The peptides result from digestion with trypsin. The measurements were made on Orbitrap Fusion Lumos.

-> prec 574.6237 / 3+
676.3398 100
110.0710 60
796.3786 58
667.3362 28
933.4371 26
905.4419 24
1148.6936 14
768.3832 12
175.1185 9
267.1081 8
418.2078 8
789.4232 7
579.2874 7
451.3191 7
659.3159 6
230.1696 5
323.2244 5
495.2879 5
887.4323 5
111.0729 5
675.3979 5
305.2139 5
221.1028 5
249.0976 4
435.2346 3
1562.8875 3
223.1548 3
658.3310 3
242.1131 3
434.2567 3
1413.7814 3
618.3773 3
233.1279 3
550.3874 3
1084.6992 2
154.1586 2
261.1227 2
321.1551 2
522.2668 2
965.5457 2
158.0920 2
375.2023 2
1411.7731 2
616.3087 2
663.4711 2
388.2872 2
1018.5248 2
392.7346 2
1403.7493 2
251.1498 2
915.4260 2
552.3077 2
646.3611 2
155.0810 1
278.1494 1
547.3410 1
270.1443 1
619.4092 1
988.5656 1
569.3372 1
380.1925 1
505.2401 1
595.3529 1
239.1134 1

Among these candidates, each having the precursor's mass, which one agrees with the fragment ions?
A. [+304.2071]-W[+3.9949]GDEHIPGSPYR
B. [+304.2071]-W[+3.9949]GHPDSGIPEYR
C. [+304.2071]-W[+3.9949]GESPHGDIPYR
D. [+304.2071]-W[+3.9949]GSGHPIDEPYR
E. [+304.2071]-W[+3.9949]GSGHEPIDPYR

Pick A, [+304.2071]-W[+3.9949]GDEHIPGSPYR. Looking at matched b and y ions, we get 11 for A, 3 for B, 5 for C, 4 for D and 4 for E.

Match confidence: 90%
Fragment ions:
mz,ion
676.3398,y6
110.0710,Imm-H
796.3786,b4
667.3362,b3
933.4371,b5
905.4419,a5
768.3832,a4
175.1185,y1
267.1081,int EH
418.2078,y3-17
789.4232,y7
579.2874,y5
659.3159,y6-17
495.2879,b1
111.0729,Imm-H iso1
305.2139,whole tag
249.0976,int EH-18
435.2346,y3
223.1548,int HI-28
658.3310,y6-18
242.1131,int PGS
233.1279,int PY-28
261.1227,int PY
321.1551,y2-17
522.2668,y4
158.0920,y1-17
251.1498,int HI
915.4260,b5-18
552.3077,b2
155.0810,int PG
380.1925,int EHI
505.2401,y4-17
239.1134,int EH-28